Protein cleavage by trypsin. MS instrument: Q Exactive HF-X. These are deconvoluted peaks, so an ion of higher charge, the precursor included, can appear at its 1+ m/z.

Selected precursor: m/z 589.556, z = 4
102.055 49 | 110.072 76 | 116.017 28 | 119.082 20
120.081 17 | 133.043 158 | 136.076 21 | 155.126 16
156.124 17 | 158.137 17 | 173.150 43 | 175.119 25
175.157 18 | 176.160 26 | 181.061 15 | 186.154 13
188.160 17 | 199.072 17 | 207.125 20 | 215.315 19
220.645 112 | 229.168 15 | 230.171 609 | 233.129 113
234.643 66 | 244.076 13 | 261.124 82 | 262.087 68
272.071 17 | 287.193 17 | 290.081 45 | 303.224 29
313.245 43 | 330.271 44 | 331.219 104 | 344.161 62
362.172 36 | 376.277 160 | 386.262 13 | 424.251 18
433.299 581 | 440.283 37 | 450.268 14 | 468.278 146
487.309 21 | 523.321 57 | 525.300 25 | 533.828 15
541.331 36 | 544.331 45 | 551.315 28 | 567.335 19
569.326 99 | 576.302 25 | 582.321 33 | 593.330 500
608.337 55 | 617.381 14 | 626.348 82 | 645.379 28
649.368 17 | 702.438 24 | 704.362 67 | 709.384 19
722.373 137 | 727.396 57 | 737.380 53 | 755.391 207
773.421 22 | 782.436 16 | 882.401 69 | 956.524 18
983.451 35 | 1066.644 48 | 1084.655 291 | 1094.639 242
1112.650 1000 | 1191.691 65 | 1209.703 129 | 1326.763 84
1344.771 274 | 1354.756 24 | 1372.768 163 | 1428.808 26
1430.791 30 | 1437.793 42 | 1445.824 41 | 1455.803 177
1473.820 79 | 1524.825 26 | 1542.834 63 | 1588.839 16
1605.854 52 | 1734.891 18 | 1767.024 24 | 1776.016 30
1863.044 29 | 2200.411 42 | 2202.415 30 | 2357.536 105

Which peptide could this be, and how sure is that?
(+229.16)-THTGEK(+229.16)PYTC(+57.02)EC(+57.02)GK(+229.16), probability 0.99

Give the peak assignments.
102.055 = E immonium; 110.072 = H immonium; 133.043 = C(cam) immonium; 136.076 = Y immonium; 230.171 = whole tag; 233.129 = internal PY-CO; 234.643 = b2++; 244.076 = internal TC(+57.02)-H2O; 261.124 = internal PY; 262.087 = internal TC(+57.02); 272.071 = internal C(+57.02)E-H2O; 290.081 = internal C(+57.02)E; 303.224 = a1; 331.219 = b1; 344.161 = internal PYT-H2O; 362.172 = internal PYT; 376.277 = y1; 433.299 = y2; 440.283 = a2; 450.268 = b2-H2O; 468.278 = b2; 487.309 = internal EK(+229.16); 541.331 = a3; 544.331 = internal GEK(+229.16); 551.315 = b3-H2O; 569.326 = b3; 576.302 = y3-NH3; 593.330 = y3; 608.337 = b4-H2O; 626.348 = b4; 645.379 = internal TGEK(+229.16); 704.362 = y4-H2O; 722.373 = y4; 727.396 = a5; 737.380 = b5-H2O; 755.391 = b5; 882.401 = y5; 983.451 = y6; 1084.655 = a6; 1094.639 = b6-H2O; 1112.650 = b6; 1191.691 = b7-H2O; 1209.703 = b7; 1344.771 = a8; 1354.756 = b8-H2O; 1372.768 = b8; 1445.824 = a9; 1455.803 = b9-H2O; 1473.820 = b9